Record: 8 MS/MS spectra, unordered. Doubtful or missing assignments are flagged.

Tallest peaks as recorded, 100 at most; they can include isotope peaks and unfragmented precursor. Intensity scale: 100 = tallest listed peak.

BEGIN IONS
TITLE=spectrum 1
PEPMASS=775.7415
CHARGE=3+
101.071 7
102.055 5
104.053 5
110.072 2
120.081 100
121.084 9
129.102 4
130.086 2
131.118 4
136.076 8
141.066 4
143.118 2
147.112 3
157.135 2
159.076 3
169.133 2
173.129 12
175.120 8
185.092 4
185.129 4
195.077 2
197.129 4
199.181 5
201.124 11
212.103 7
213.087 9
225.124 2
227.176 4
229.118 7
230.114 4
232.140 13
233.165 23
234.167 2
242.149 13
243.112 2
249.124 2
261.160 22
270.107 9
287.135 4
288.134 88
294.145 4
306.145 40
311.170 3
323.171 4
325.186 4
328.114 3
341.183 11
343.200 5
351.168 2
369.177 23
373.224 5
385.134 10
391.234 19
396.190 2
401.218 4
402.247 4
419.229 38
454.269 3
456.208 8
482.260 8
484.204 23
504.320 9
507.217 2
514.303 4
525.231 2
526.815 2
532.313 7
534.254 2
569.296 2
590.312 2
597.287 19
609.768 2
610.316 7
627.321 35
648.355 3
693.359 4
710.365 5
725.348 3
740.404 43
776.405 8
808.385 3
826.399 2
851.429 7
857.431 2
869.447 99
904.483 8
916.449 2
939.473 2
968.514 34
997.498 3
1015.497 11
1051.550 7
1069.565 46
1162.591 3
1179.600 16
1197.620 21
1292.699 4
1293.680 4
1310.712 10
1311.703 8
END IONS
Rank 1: GTFIIDPDGVIQTVEIN(-nh3)AGGIGR
Confidence: 70%
Neutral mass: 2324.203 Da
Assignments: 101.071 (imm(Q)) | 102.055 (imm(E)) | 120.081 (imm(F)) | 121.084 (imm(F) M+1) | 141.066 (b(2)-H2O) | 159.076 (b(2)) | 173.129 (int. TV-CO) | 175.120 (y(1)) | 185.092 (int. DP-CO) | 199.181 (int. II-CO) | 201.124 (int. TV) | 212.103 (int. QT-H2O) | 213.087 (int. DP) | 227.176 (int. II) | 229.118 (int. ID) | 230.114 (int. QT) | 232.140 (y(2)) | 233.165 (int. FI-CO) | 234.167 (int. FI-CO M+1) | 242.149 (int. IQ) | 249.124 (int. TF) | 261.160 (int. FI) | 270.107 (int. PDG) | 288.134 (b(3)-H2O) | 306.145 (b(3)) | 325.186 (int. IQT-H2O) | 328.114 (int. DPD) | 343.200 (int. IQT) | 369.177 (int. PDGV) | 385.134 (int. DPDG) | 391.234 (a(4)) | 401.218 (b(4)-H2O) | 402.247 (y(4)) | 419.229 (b(4)) | 482.260 (int. PDGVI) | 504.320 (a(5)) | 514.303 (b(5)-H2O) | 532.313 (b(5)) | 590.312 (y(12)-H2O^2) | 610.316 (int. PDGVIQ) | 627.321 (y(7)) | 740.404 (y(8)) | 851.429 (y(9)-H2O) | 869.447 (y(9)) | 916.449 (b(9)) | 968.514 (y(10)) | 997.498 (b(10)-H2O) | 1051.550 (y(11)-H2O) | 1069.565 (y(11)) | 1179.600 (y(12)-H2O) | 1197.620 (y(12)) | 1292.699 (y(13)-H2O) | 1293.680 (y(13)-NH3) | 1310.712 (y(13))

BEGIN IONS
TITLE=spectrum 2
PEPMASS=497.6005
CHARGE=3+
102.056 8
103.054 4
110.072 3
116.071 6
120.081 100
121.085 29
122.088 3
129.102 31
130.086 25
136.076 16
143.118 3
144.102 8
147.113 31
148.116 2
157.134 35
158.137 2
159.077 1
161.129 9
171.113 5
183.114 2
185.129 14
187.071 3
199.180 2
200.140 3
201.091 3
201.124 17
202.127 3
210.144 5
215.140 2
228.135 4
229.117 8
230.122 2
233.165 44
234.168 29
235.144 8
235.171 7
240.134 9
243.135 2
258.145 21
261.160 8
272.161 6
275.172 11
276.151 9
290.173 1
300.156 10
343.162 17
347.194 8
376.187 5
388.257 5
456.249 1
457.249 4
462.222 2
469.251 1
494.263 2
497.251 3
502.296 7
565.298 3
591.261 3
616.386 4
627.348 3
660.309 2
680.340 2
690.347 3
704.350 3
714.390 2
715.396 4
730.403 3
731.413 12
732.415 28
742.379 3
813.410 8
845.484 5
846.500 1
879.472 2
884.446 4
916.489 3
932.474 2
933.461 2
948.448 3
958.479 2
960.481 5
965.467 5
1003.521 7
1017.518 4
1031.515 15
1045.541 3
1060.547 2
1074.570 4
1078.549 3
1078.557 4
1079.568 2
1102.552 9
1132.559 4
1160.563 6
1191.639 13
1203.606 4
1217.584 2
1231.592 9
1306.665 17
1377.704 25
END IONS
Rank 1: no peptide assigned
Neutral mass: 1489.780 Da

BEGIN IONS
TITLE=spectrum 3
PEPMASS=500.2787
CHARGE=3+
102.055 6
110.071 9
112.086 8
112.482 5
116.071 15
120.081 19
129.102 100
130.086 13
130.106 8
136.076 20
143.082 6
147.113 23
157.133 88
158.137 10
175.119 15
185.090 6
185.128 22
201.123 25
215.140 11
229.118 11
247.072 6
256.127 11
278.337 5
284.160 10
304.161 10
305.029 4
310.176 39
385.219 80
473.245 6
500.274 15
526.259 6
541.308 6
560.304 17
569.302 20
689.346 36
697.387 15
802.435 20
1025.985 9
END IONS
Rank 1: RIDPSKLELE(me)ER
Confidence: 80%
Runners-up: RIDPSKLELEE(me)R (5%)
Positional isomers that this scan does not fully resolve.
Neutral mass: 1497.814 Da
Assignments (top candidate): 102.055 (imm(E)) | 112.086 (imm(R-NH3)) | 175.119 (y(1)) | 304.161 (y(2)) | 385.219 (b(3)) | 541.308 (a(5)) | 560.304 (y(4)) | 569.302 (b(5)) | 689.346 (y(5)) | 802.435 (y(6))

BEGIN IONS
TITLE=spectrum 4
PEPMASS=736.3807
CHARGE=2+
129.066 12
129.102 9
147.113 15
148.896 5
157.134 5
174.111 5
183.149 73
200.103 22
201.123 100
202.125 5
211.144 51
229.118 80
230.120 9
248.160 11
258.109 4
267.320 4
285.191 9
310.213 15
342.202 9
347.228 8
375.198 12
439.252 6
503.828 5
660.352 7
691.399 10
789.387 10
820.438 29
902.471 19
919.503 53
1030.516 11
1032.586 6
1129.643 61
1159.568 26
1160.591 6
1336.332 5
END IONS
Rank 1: AGAIEQLEVWGE(me)R
Confidence: 80%
Runners-up: AGAIEQLEVWGER(me) (5%)
Positional isomers that this scan does not fully resolve.
Neutral mass: 1470.747 Da
Assignments (top candidate): 129.066 (b(2)) | 200.103 (b(3)) | 375.198 (y(3)) | 660.352 (y(5)) | 789.387 (y(6)) | 902.471 (y(7)) | 1030.516 (y(8)) | 1159.568 (y(9))

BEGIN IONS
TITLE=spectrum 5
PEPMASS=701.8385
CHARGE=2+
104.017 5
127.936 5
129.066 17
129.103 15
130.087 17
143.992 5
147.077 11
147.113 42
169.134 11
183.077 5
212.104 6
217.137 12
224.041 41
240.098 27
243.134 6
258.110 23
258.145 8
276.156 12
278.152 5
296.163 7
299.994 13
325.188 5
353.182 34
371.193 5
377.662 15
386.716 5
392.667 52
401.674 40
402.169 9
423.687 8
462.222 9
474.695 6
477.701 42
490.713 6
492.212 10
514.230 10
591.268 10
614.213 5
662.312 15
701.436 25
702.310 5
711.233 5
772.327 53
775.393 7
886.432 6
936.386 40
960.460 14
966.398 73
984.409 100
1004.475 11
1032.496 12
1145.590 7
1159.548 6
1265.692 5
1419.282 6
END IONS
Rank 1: EQLEQLAQ(deam)ADEK
Confidence: 98%
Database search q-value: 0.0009; Neutral mass: 1401.662 Da; Residues whose order the peaks leave open: E1-Q2, E4-Q5, A9-D10
Assignments: 129.103 (y(1)-H2O) | 130.087 (y(1)-NH3) | 147.113 (y(1)) | 240.098 (b(2)-H2O) | 258.110 (b(2)) | 258.145 (y(2)-H2O) | 276.156 (y(2)) | 353.182 (b(3)-H2O) | 371.193 (b(3)) | 462.222 (y(4)) | 591.268 (y(5)) | 662.312 (y(6)) | 775.393 (y(7)) | 886.432 (y(8)-NH3) | 1032.496 (y(9)) | 1145.590 (y(10))

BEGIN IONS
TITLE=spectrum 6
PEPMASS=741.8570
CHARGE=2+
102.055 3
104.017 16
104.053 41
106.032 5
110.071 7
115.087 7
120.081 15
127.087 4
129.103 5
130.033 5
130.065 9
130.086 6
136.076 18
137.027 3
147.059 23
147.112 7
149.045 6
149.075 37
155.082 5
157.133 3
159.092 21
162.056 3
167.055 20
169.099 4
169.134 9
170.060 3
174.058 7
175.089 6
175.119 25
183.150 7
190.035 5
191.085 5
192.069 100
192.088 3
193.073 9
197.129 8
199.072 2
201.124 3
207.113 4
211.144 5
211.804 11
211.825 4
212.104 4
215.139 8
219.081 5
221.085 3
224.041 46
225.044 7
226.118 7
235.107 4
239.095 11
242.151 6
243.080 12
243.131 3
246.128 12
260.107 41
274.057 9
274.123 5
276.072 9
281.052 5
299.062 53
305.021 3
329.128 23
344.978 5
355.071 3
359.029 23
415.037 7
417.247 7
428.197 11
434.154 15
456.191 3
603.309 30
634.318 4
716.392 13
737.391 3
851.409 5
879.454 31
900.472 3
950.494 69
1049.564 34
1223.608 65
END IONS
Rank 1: MQC[+71.0371]VAYIGELER
Confidence: 90%
Neutral mass: 1481.699 Da
Assignments: 102.055 (imm(E)) | 104.053 (imm(M)) | 136.076 (imm(Y)) | 175.119 (y(1)) | 243.080 (b(2)-NH3) | 260.107 (b(2)) | 417.247 (y(3)) | 434.154 (b(3)) | 603.309 (y(5)) | 716.392 (y(6)) | 879.454 (y(7)) | 950.494 (y(8)) | 1049.564 (y(9)) | 1223.608 (y(10))

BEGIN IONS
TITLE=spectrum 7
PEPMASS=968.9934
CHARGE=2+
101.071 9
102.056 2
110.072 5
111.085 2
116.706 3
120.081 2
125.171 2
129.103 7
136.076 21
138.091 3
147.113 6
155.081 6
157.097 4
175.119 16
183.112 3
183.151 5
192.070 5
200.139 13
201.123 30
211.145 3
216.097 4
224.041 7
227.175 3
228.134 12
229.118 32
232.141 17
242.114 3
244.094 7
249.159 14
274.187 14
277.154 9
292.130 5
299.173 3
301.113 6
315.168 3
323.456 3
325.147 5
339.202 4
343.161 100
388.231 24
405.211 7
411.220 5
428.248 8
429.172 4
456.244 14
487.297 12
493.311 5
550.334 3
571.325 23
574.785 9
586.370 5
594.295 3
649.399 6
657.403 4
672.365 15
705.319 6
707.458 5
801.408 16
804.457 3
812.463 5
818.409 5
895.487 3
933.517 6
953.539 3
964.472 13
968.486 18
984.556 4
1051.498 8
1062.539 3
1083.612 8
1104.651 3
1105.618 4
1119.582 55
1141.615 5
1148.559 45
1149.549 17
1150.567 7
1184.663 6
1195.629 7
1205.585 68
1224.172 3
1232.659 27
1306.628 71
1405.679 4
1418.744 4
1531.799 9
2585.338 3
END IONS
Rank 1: LYQN(deam)GQIGEEFAVVGVGR
Confidence: 85%
Runners-up: LYQNGQ(deam)IGEEFAVVGVGR (10%)
Positional isomers that this scan does not fully resolve.
Neutral mass: 1935.972 Da; Residues whose order the peaks leave open: L1-Y2, N4-Q6, G15-V16
Assignments (top candidate): 101.071 (imm(Q)) | 102.056 (imm(E)) | 120.081 (imm(F)) | 136.076 (imm(Y)) | 175.119 (y(1)) | 232.141 (y(2)) | 249.159 (a(2)) | 277.154 (b(2)) | 299.173 (int. GQI) | 301.113 (int. QN(deam)G) | 388.231 (y(4)) | 405.211 (b(3)) | 429.172 (int. QN(deam)GQ) | 487.297 (y(5)) | 586.370 (y(6)) | 657.403 (y(7)) | 672.365 (y(13)-NH3^2) | 705.319 (b(6)) | 804.457 (y(8)) | 818.409 (b(7)) | 933.517 (y(9)) | 1062.539 (y(10)) | 1119.582 (y(11)) | 1232.659 (y(12))

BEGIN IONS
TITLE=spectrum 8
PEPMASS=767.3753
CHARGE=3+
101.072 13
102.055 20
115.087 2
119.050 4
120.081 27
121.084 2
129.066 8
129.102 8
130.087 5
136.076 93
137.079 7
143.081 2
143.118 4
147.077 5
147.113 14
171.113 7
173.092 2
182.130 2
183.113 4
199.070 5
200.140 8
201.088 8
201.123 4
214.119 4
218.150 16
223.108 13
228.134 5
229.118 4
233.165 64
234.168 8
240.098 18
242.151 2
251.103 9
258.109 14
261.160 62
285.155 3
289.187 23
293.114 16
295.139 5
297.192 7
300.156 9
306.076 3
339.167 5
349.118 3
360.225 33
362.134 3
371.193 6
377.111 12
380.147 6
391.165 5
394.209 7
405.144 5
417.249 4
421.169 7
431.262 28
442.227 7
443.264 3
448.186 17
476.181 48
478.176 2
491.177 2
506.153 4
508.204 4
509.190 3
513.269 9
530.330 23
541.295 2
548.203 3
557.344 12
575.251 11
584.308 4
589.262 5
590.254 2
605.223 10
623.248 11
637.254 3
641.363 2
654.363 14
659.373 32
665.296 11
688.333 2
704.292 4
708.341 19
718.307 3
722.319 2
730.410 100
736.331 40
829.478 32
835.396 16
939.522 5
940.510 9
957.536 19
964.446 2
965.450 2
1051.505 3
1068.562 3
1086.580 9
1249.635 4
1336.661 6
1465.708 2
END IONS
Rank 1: FIVGPC[+47.9847]AVESYEQVAEVAAAAK
Confidence: 40%
Neutral mass: 2299.104 Da
Assignments: 101.072 (imm(Q)) | 102.055 (imm(E)) | 115.087 (int. AA-CO) | 120.081 (imm(F)) | 121.084 (imm(F) M+1) | 129.102 (y(1)-H2O) | 130.087 (y(1)-NH3) | 136.076 (imm(Y)) | 137.079 (imm(Y) M+1) | 143.081 (int. AA) | 143.118 (int. AV-CO) | 147.113 (y(1)) | 171.113 (int. AV) | 173.092 (int. AE-CO) | 200.140 (y(2)-H2O) | 201.088 (int. AE) | 201.123 (y(2)-NH3) | 214.119 (int. AAA) | 218.150 (y(2)) | 223.108 (int. SY-CO) | 228.134 (int. QV) | 229.118 (int. VE) | 233.165 (a(2)) | 234.168 (a(2) M+1) | 240.098 (int. EQ-H2O) | 242.151 (int. VAA) | 251.103 (int. SY) | 258.109 (int. EQ) | 261.160 (b(2)) | 285.155 (int. AAAA) | 289.187 (y(3)) | 293.114 (int. YE) | 300.156 (int. AVE) | 306.076 (int. GPC[+47.9847]) | 360.225 (b(3)) | 362.134 (int. ESY-H2O) | 371.193 (int. AEVA) | 377.111 (int. GPC[+47.9847]A) | 380.147 (int. ESY) | 405.144 (int. VGPC[+47.9847]) | 417.249 (b(4)) | 421.169 (int. YEQ) | 431.262 (y(5)) | 508.204 (int. SYEQ) | 509.190 (int. ESYE) | 530.330 (y(6)) | 548.203 (int. PC[+47.9847]AVE) | 641.363 (y(7)-H2O) | 659.373 (y(7)) | 665.296 (b(6)) | 708.341 (a(7)) | 730.410 (y(8)) | 736.331 (b(7)) | 829.478 (y(9)) | 835.396 (b(8)) | 939.522 (y(10)-H2O) | 940.510 (y(10)-NH3) | 957.536 (y(10)) | 964.446 (b(9)) | 965.450 (b(9) M+1) | 1068.562 (y(11)-H2O) | 1086.580 (y(11)) | 1249.635 (y(12)) | 1465.708 (y(14))

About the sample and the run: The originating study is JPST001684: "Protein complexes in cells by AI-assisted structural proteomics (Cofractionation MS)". Organism of origin: Bacillus subtilis subsp. subtilis str. 168. The protease used was trypsin. Acquisition instrument: Q Exactive.